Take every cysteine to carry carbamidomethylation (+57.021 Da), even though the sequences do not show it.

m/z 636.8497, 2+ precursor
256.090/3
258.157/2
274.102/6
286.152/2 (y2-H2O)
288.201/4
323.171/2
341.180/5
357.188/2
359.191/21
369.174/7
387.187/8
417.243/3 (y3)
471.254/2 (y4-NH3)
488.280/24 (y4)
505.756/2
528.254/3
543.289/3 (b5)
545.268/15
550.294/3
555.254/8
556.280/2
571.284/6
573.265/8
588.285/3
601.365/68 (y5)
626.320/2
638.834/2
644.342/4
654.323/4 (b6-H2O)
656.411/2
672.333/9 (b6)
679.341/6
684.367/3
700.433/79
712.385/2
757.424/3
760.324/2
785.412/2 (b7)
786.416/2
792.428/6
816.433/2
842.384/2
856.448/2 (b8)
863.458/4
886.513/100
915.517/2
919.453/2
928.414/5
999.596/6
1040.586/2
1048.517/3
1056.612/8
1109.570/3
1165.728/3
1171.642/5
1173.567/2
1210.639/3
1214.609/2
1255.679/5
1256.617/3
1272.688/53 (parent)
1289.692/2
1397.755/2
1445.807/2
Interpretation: QTANKELAIER
Estimated confidence: 55%

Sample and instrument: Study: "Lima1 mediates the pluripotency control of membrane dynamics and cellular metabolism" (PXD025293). Species: Mus musculus. Recorded for this sample: treatment: proximity-dependent biotinylation of Lima1 interactors; extract: anti-biotin antibody enrichment of biotinylated peptides. Proteins were subjected to digestion with trypsin. Data were collected on timsTOF Pro. The peak lists were processed by MaxQuant, which moves fragments of known charge to their 1+ m/z.